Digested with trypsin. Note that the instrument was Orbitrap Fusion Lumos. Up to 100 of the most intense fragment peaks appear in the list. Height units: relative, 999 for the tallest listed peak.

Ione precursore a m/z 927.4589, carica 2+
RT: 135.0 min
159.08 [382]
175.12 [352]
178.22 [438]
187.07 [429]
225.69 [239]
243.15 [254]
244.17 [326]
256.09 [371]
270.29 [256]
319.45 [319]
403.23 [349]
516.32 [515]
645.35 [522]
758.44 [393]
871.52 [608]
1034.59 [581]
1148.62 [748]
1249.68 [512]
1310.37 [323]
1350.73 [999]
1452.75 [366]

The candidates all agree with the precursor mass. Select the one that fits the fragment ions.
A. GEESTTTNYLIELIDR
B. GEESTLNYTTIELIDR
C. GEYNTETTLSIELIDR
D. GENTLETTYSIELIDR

GEESTTTNYLIELIDR, labeled A.

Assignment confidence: confident
Fragment ions: 159.08 a(2), 175.12 y(1), 187.07 b(2), 403.23 y(3), 516.32 y(4), 645.35 y(5), 758.44 y(6), 871.52 y(7), 1034.59 y(8), 1148.62 y(9), 1249.68 y(10), 1350.73 y(11)